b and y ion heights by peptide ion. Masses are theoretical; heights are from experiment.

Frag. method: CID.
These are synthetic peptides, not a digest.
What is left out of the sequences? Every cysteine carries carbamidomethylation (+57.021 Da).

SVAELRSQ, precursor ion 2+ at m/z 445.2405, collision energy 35
<peaks>
m=147.076;h=40 <y1>
m=187.108;h=320 <b2>
m=234.108;h=80 <y2>
m=258.145;h=90 <b3>
m=328.690;h=20 <b6^2+>
m=352.190;h=250 <y6^2+>
m=372.206;h=20 <b7^2+>
m=387.187;h=130 <b4>
m=390.210;h=150 <y3>
m=401.725;h=10 <y7^2+>
m=500.271;h=70 <b5>
m=503.294;h=270 <y4>
m=632.336;h=180 <y5>
m=656.373;h=110 <b6>
m=703.373;h=1000 <y6>
m=743.405;h=70 <b7>
</peaks>

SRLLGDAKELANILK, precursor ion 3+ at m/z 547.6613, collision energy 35
<peaks>
m=244.140;h=30 <b2>
m=260.197;h=40 <y2>
m=357.224;h=40 <b3>
m=373.281;h=20 <y3>
m=464.795;h=90 <y8^2+>
m=470.309;h=90 <b4>
m=485.769;h=130 <b9^2+>
m=487.324;h=50 <y4>
m=500.314;h=860 <y9^2+>
m=527.330;h=40 <b5>
m=558.361;h=110 <y5>
m=577.830;h=30 <b11^2+>
m=586.338;h=30 <y11^2+>
m=634.852;h=100 <b12^2+>
m=642.357;h=1000 <b6>
m=642.880;h=400 <y12^2+>
m=671.445;h=210 <y6>
m=691.394;h=180 <b13^2+>
m=699.422;h=40 <y13^2+>
m=713.394;h=250 <b7>
m=747.936;h=60 <b14^2+>
m=800.488;h=370 <y7>
m=841.489;h=50 <b8>
m=928.583;h=20 <y8>
m=970.532;h=10 <b9>
m=999.620;h=10 <y9>
m=1083.616;h=10 <b10>
</peaks>

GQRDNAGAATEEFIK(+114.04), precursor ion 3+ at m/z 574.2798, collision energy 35
<peaks>
m=186.087;h=10 <b2>
m=261.156;h=660 <y1>
m=342.188;h=20 <b3>
m=350.162;h=10 <b7^2+>
m=374.240;h=270 <y2>
m=385.681;h=50 <b8^2+>
m=390.200;h=10 <y5^2+>
m=421.199;h=100 <b9^2+>
m=440.724;h=60 <y6^2+>
m=457.215;h=30 <b4>
m=471.723;h=70 <b10^2+>
m=476.243;h=80 <y7^2+>
m=511.761;h=40 <y8^2+>
m=521.308;h=70 <y3>
m=536.244;h=280 <b11^2+>
m=540.272;h=30 <y9^2+>
m=600.766;h=70 <b12^2+>
m=632.812;h=20 <y11^2+>
m=642.295;h=30 <b6>
m=650.351;h=70 <y4>
m=674.300;h=480 <b13^2+>
m=690.326;h=20 <y12^2+>
m=699.317;h=30 <b7>
m=730.842;h=1000 <b14^2+>
m=768.376;h=40 <y13^2+>
m=770.354;h=60 <b8>
m=779.393;h=90 <y5>
m=841.391;h=30 <b9>
m=880.441;h=100 <y6>
m=951.478;h=40 <y7>
</peaks>

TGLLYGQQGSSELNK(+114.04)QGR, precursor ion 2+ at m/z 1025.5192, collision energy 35
<peaks>
m=360.199;h=130 <y3>
m=385.245;h=50 <b4>
m=548.308;h=110 <b5>
m=566.789;h=20 <y9^2+>
m=602.337;h=270 <y4>
m=605.329;h=20 <b6>
m=659.329;h=40 <y11^2+>
m=716.380;h=610 <y5>
m=723.358;h=10 <y12^2+>
m=733.388;h=90 <b7>
m=751.869;h=190 <y13^2+>
m=829.464;h=410 <y6>
m=833.401;h=650 <y14^2+>
m=861.446;h=150 <b8>
m=889.943;h=300 <y15^2+>
m=918.468;h=40 <b9>
m=946.485;h=160 <y16^2+>
m=958.506;h=240 <y7>
m=974.995;h=50 <y17^2+>
m=1005.500;h=60 <b10>
m=1045.538;h=360 <y8>
m=1092.532;h=30 <b11>
m=1132.571;h=260 <y9>
m=1189.592;h=1000 <y10>
m=1221.575;h=80 <b12>
m=1317.651;h=510 <y11>
m=1334.659;h=100 <b13>
m=1445.709;h=160 <y12>
m=1448.702;h=70 <b14>
m=1502.731;h=860 <y13>
m=1665.794;h=210 <y14>
m=1690.839;h=140 <b15>
m=1818.898;h=120 <b16>
m=1875.920;h=40 <b17>
</peaks>

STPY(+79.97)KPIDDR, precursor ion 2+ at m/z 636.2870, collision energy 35
<peaks>
m=290.146;h=140 <y2>
m=405.173;h=40 <y3>
m=493.721;h=10 <y7^2+>
m=542.247;h=1000 <y8^2+>
m=592.771;h=20 <y9^2+>
m=615.310;h=80 <y5>
m=743.405;h=20 <y6>
m=867.401;h=30 <b7>
m=982.428;h=110 <b8>
m=986.434;h=10 <y7>
m=1083.487;h=70 <y8>
m=1097.455;h=20 <b9>
</peaks>

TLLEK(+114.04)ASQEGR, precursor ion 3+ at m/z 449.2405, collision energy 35
<peaks>
m=215.139;h=120 <b2>
m=232.140;h=10 <y2>
m=245.124;h=10 <y4^2+>
m=288.640;h=20 <y5^2+>
m=328.223;h=20 <b3>
m=361.183;h=30 <y3>
m=385.724;h=10 <b6^2+>
m=429.240;h=60 <b7^2+>
m=457.266;h=10 <b4>
m=489.242;h=30 <y4>
m=493.269;h=10 <b8^2+>
m=509.749;h=100 <y8^2+>
m=557.791;h=60 <b9^2+>
m=566.291;h=1000 <y9^2+>
m=576.274;h=40 <y5>
m=622.833;h=10 <y10^2+>
m=647.311;h=10 <y6>
</peaks>

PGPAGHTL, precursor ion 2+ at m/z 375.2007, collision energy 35
<peaks>
m=132.102;h=20 <y1>
m=155.081;h=350 <b2>
m=233.150;h=280 <y2>
m=252.134;h=30 <b3>
m=259.130;h=100 <b6^2+>
m=298.164;h=1000 <y6^2+>
m=309.653;h=820 <b7^2+>
m=323.171;h=130 <b4>
m=326.674;h=60 <y7^2+>
m=380.193;h=20 <b5>
m=427.230;h=130 <y4>
m=498.267;h=80 <y5>
m=517.252;h=300 <b6>
m=595.320;h=630 <y6>
m=618.299;h=30 <b7>
m=652.341;h=320 <y7>
</peaks>

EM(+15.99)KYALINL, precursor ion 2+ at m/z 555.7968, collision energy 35
<peaks>
m=246.145;h=1000 <y2>
m=277.085;h=18 <b2>
m=359.229;h=554 <y3>
m=433.228;h=107 <b7^2+>
m=472.313;h=339 <y4>
m=490.250;h=732 <b8^2+>
m=491.276;h=54 <y8^2+>
m=543.350;h=89 <y5>
m=568.244;h=36 <b4>
m=639.281;h=71 <b5>
m=706.413;h=71 <y6>
m=752.365;h=143 <b6>
m=834.508;h=125 <y7>
m=865.449;h=357 <b7>
m=979.492;h=36 <b8>
m=981.544;h=18 <y8>
</peaks>

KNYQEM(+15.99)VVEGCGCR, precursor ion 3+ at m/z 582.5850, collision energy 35
<peaks>
m=175.119;h=88 <y1>
m=243.145;h=44 <b2>
m=276.604;h=74 <y4^2+>
m=305.115;h=74 <y5^2+>
m=332.158;h=29 <b5^2+>
m=335.150;h=59 <y2>
m=369.637;h=132 <y6^2+>
m=392.171;h=279 <y3>
m=405.676;h=103 <b6^2+>
m=406.208;h=74 <b3>
m=419.171;h=206 <y7^2+>
m=455.210;h=353 <b7^2+>
m=468.705;h=88 <y8^2+>
m=504.745;h=338 <b8^2+>
m=534.267;h=162 <b4>
m=542.223;h=132 <y9^2+>
m=552.202;h=397 <y4>
m=569.266;h=838 <b9^2+>
m=597.777;h=103 <b10^2+>
m=606.744;h=88 <y10^2+>
m=609.223;h=779 <y5>
m=663.310;h=88 <b5>
m=670.773;h=74 <y11^2+>
m=677.792;h=294 <b11^2+>
m=706.303;h=118 <b12^2+>
m=738.266;h=1000 <y6>
m=752.305;h=88 <y12^2+>
m=786.318;h=118 <b13^2+>
m=809.326;h=162 <y13^2+>
m=810.345;h=147 <b6>
m=837.334;h=206 <y7>
m=909.413;h=221 <b7>
m=936.403;h=29 <y8>
m=1008.482;h=147 <b8>
m=1137.525;h=29 <b9>
</peaks>

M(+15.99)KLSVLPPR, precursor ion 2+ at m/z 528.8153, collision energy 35
<peaks>
m=175.119;h=50 <y1>
m=272.172;h=40 <y2>
m=276.138;h=280 <b2>
m=369.224;h=860 <y3>
m=389.222;h=450 <b3>
m=455.298;h=30 <y8^2+>
m=476.254;h=90 <b4>
m=482.309;h=410 <y4>
m=575.322;h=170 <b5>
m=581.377;h=190 <y5>
m=668.409;h=1000 <y6>
m=688.406;h=540 <b6>
m=781.493;h=680 <y7>
m=785.459;h=20 <b7>
m=909.588;h=20 <y8>
</peaks>

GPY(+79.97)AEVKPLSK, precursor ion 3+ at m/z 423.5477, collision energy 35
<peaks>
m=147.113;h=50 <y1>
m=155.081;h=20 <b2>
m=222.644;h=60 <y4^2+>
m=234.145;h=60 <y2>
m=286.692;h=20 <y5^2+>
m=336.226;h=1000 <y6^2+>
m=347.229;h=20 <y3>
m=398.111;h=90 <b3>
m=400.747;h=30 <y7^2+>
m=413.181;h=40 <b7^2+>
m=436.266;h=30 <y8^2+>
m=444.282;h=730 <y4>
m=469.148;h=110 <b4>
m=518.249;h=30 <b9^2+>
m=557.781;h=380 <y9^2+>
m=561.765;h=60 <b10^2+>
m=572.377;h=60 <y5>
m=598.191;h=550 <b5>
m=606.307;h=20 <y10^2+>
m=671.445;h=20 <y6>
m=697.259;h=180 <b6>
m=825.354;h=10 <b7>
</peaks>

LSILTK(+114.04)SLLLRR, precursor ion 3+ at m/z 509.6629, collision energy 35
<peaks>
m=201.123;h=110 <b2>
m=279.198;h=10 <y4^2+>
m=314.207;h=50 <b3>
m=379.256;h=30 <y6^2+>
m=427.292;h=30 <b4>
m=485.800;h=10 <b8^2+>
m=500.325;h=130 <y7^2+>
m=528.339;h=10 <b5>
m=542.342;h=10 <b9^2+>
m=550.849;h=390 <y8^2+>
m=598.884;h=40 <b10^2+>
m=607.391;h=750 <y9^2+>
m=663.933;h=1000 <y10^2+>
m=670.472;h=10 <y5>
m=676.935;h=30 <b11^2+>
m=707.449;h=720 <y11^2+>
m=757.504;h=10 <y6>
</peaks>

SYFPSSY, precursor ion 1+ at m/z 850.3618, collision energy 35
<peaks>
m=251.103;h=30 <b2>
m=269.113;h=30 <y2>
m=356.145;h=10 <y3>
m=398.171;h=20 <b3>
m=453.198;h=1000 <y4>
m=495.224;h=20 <b4>
m=582.256;h=50 <b5>
m=600.266;h=370 <y5>
m=669.288;h=300 <b6>
</peaks>